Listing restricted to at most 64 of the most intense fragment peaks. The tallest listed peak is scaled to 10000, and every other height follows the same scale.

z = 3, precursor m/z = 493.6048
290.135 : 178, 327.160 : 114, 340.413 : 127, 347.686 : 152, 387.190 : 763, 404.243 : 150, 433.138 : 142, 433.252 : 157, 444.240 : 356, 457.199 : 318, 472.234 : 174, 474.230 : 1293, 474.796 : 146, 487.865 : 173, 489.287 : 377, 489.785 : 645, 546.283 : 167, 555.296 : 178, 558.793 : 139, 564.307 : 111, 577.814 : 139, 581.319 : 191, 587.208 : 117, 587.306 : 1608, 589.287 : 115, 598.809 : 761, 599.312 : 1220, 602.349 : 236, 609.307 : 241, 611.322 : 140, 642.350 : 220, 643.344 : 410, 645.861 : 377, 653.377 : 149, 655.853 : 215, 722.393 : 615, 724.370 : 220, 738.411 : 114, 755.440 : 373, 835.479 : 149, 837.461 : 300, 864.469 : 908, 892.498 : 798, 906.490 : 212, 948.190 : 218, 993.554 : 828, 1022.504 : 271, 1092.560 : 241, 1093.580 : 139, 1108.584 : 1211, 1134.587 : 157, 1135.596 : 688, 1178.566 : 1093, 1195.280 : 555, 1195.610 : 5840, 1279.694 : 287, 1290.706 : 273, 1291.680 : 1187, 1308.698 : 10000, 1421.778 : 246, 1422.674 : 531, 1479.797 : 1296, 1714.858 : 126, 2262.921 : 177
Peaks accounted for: y11 1308.698, y10 1195.610, y5 587.306, y4 474.230, y9 1108.584, y11-NH3 1291.680, y8 993.554, b8 892.498, b7 755.440, y4-NH3 457.199, y7 837.461, y11-H2O 1290.706, y12 1421.778, y6 724.370, b6 642.350, y9-NH3 2+ 546.283, b7-NH3 738.411
Likeliest peptide: GLLSDRLHISPDR (99%)
Mods: none; Formula: C63H107N21O20; Precursor error: -5.1 ppm; Backbone bonds with an ion: 9 of 12; Species: Mus musculus; Order not shown by the fragments: S10-R13

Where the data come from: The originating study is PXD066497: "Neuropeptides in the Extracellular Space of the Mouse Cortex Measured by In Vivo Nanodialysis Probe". The sample material stems from Mus musculus. Dialysate: collected in capillaries, C18 ZipTip cleanup. Tissue: three-step extraction (water, acidified acetone, 0.25% formic acid). nanoElute C18 column (75 µm x 150 mm), 0.1% formic acid/acetonitrile gradient, timsTOF Pro, DDA-PASEF or PRM-PASEF. Undigested sample; no protease applied. Analysis was carried out on timsTOF Pro.